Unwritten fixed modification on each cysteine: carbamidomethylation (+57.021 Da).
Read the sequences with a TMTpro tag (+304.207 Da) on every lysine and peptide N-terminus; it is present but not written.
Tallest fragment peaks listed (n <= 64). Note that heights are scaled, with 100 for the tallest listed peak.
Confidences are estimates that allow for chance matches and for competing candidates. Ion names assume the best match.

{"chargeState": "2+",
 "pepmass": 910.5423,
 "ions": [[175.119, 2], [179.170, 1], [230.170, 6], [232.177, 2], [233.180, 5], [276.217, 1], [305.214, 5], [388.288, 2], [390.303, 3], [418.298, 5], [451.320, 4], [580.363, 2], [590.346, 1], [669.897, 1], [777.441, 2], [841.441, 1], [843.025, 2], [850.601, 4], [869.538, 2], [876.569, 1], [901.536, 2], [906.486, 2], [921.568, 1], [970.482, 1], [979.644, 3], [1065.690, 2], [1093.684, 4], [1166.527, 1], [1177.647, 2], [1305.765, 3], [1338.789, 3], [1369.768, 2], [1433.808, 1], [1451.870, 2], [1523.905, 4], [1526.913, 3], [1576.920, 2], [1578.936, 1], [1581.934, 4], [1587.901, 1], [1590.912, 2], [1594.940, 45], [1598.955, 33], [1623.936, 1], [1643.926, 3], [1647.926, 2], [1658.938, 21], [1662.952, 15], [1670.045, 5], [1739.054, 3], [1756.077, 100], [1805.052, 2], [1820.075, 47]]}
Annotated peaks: 451.32 = y1 +K | 580.36 = y2 +E | 841.44 = y4 +NM(+15.99) | 970.48 = y5 +E | 418.30 = b1 +L | 850.60 = b2 +K | 979.64 = b3 +E | 1093.68 = b4 +N | 1369.77 = b6 +M(+15.99)E | 777.44 = y4-CH4SO | 906.49 = y5-CH4SO | 1338.79 = y6-CH4SO | 1305.77 = b6-CH4SO | 390.30 = a1 | 1065.69 = a4 | 901.54 = prec-H2O^2 | 1820.08 = prec | 305.21 = tag ion
Interpretation: LKENM(+15.99)EK (strong, 90%)
Formula: C61[13C]21H141N13[15N]6O23S
Mass error: +0.3 ppm
Explained intensity: 25%
Taxon: Python bivittatus
Measured neutral mass: 1819.070 Da
Residues whose order the peaks leave open: none

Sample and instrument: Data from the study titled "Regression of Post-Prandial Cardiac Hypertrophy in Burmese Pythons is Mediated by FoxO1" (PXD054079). Sample from Python bivittatus. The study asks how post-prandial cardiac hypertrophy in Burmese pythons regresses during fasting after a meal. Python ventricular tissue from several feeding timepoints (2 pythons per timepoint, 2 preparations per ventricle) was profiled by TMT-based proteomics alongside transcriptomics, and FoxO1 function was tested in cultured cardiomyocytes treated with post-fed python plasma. Sample details: material: heart ventricle tissue; mixed: pooled feeding timepoints (TMT multiplex). Proteolysis was carried out with trypsin. Instrument: Q Exactive HF-X. Where isotope peaks gave a fragment's charge, it was converted to its singly charged m/z.